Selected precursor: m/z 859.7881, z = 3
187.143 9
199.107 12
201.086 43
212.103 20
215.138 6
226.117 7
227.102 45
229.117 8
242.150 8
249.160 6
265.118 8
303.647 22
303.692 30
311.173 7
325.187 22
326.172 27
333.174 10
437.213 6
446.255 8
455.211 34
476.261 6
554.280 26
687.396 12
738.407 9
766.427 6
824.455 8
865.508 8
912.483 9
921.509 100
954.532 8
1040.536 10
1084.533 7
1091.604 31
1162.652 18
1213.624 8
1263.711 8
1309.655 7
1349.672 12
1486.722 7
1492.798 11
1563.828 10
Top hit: EAFPEVEVIAGTATAGIPHGAIIADK
Confidence in the match: very likely, 90%
Alternatives: none in contention
Modifications: none; Calculated monoisotopic mass: 2576.3486 Da; Precursor mass error: -2.4 ppm; Share of listed intensity explained: 63%; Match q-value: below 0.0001; Order not shown by the fragments: E1-A2, F3-I9, G11-A13, G16-I17, G20-I22, A24-K26
Marked peaks: 199.11 = internal PE-CO, 201.09 = b2, 227.10 = internal PE, 229.12 = internal EV, 242.15 = internal IAG, 333.17 = y3, 446.26 = y4, 455.21 = internal PEVE, 476.26 = internal PHGAI, 554.28 = internal PEVEV, 687.40 = y7, 738.41 = y16-NH3^2+, 824.46 = y8, 921.51 = y9, 1091.60 = y11, 1162.65 = y12, 1263.71 = y13, 1486.72 = b15, 1492.80 = y16, 1563.83 = y17

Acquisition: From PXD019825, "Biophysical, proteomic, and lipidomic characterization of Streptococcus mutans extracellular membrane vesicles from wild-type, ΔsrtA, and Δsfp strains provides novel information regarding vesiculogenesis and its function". Sample: Streptococcus mutans serotype C. Recorded for this sample: material: cytoplasmic membrane; medium: Terleckyj defined medium; genotype: wild type. Enzyme: trypsin. For these measurements the instrument was Q Exactive HF.